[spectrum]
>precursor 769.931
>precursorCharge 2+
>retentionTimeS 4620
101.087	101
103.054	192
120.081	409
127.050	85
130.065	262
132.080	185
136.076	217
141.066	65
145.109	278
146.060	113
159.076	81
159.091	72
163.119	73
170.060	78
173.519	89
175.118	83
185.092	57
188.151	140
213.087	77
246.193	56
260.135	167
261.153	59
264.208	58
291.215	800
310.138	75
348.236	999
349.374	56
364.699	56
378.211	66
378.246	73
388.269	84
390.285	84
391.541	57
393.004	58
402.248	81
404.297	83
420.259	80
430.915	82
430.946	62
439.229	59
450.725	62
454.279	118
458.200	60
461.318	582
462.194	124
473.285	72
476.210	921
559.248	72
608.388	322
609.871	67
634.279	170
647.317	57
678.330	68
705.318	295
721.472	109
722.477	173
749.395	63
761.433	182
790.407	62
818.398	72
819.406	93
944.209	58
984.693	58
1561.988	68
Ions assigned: 291.215 -> y1 +K[+144.1021]; 348.236 -> y2 +G; 461.318 -> y3 +I; 608.388 -> y4 +F; 721.472 -> y5 +L; 260.135 -> b1 +[+144.1021]-D; 476.210 -> b3 +TD; 634.279 -> b5 +TG; 705.318 -> b6 +A; 818.398 -> b7 +L; 458.200 -> b3-H2O; 559.248 -> b4-H2O; 790.407 -> a7; 141.066 -> int(TG-H2O); 159.076 -> int(TG); 120.081 -> immonium F; 145.109 -> cleaved tag
Candidate: [+144.1021]-DTDTGALLFIGK[+144.1021] (0.99)
Modifications: an iTRAQ 4-plex tag on the N-terminus and an iTRAQ 4-plex tag on K12
Elemental formula: C64[13C]6H115N15[15N]2O21
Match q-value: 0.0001

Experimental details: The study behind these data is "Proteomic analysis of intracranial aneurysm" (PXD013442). Sample: Homo sapiens. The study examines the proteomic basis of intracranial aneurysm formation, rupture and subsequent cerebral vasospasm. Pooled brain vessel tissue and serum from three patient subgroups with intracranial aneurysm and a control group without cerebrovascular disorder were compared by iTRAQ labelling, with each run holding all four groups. Sample conditions: material: brain vessel tissue; groups in itraq mix: control and three intracranial aneurysm subgroups (pooled). For digestion, trypsin was used. These are HCD spectra acquired on LTQ Orbitrap.